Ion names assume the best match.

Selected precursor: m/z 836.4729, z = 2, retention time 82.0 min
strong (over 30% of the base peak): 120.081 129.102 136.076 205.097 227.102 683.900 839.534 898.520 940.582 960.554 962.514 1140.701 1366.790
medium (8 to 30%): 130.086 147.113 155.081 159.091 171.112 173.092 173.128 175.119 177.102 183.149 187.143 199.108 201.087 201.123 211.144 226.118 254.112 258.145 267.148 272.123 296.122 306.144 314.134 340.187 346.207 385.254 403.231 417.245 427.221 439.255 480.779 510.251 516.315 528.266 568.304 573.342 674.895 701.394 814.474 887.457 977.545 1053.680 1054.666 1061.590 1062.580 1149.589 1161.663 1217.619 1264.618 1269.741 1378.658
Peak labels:
839.534	y8
120.081	imm. F
940.582	y9
227.102	int(PE)
129.102	y1-H2O
1140.701	y11
683.900	y13^2+
1366.790	y13
205.097	b2
199.108	int(TP)
183.149	int(PL-CO)
177.102	a2
417.245	y4
314.134	int(PES)
211.144	int(PL)
516.315	y5
147.113	y1
306.144	b3
528.266	int(PESLT)
201.123	int(SL)
1269.741	y12
674.895	y13-H2O^2+
258.145	y2-NH3
173.128	int(SL-CO)
171.112	int(VA)
346.207	y3
130.086	y1-NH3
427.221	int(PESL)
296.122	int(PES-H2O)
Top hit: GFTPESLTPLIVAAQK
Estimated confidence: very high, 99%
Mods: none; Monoisotopic mass: 1670.9243 Da; Precursor mass error: +4.1 ppm; Share of listed intensity explained: 60%; Bond coverage: 10 of 15; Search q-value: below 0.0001; Protein: Electron transfer flavoprotein subunit alpha (A0A7M7ISG8); Species: Nasonia vitripennis; Precursor neutral mass: 1670.931 Da

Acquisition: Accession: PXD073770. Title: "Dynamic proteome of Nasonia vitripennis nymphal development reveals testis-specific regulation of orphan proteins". The sample analysed here came from Nasonia vitripennis. Protein cleavage by trypsin. Instrument = Q Exactive HF.